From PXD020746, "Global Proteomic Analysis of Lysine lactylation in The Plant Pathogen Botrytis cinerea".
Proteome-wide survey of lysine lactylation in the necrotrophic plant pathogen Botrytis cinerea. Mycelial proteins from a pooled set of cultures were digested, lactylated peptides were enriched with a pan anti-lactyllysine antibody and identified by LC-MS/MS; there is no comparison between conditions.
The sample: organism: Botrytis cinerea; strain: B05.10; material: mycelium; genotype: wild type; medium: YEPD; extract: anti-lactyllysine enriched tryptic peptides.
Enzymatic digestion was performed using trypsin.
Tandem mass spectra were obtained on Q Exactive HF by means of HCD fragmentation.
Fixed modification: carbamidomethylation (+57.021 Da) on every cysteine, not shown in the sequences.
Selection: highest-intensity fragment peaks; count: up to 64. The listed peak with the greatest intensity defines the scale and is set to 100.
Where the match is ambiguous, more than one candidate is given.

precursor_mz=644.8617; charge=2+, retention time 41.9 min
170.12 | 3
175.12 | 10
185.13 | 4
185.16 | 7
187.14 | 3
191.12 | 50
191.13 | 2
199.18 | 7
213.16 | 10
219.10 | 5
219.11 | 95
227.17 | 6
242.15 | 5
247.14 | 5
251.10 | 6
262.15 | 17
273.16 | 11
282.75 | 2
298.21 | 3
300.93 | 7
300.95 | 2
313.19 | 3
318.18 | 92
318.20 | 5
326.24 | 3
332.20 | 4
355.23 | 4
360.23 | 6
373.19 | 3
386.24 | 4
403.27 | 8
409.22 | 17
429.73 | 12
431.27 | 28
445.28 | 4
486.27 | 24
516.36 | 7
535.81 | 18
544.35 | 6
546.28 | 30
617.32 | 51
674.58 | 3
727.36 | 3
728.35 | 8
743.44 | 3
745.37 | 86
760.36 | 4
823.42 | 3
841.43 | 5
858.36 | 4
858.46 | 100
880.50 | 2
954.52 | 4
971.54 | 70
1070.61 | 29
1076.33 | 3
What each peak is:
858.46,y7
219.11,b2
318.18,b3
745.37,y6
971.54,y8
617.32,y5
191.12,a2
546.28,y4
1070.61,y9
431.27,b4
486.27,y8^2+
535.81,y9^2+
409.22,y3
262.15,y2
429.73,y7^2+
213.16,VL internal
175.12,y1
403.27,a4
728.35,y6-NH3
185.16,VL-CO internal
516.36,a5
199.18,LL-CO internal
544.35,b5
227.17,LL internal
360.23,FVL internal
242.15,LQ internal
247.14,FV internal
841.43,y7-NH3
954.52,y8-NH3
355.23,LLQ internal
727.36,y6-H2O
373.19,y6^2+
743.44,b7
313.19,LQA internal
326.24,VLL internal
880.50,b8
Best candidate: AFVLLQAHFSR
Estimated probability: 99%
Matched intensity: 91% | Bonds covered: 9 of 10 | Precursor neutral mass: 1287.709 Da | Order not fixed by the main ion series: A1-F2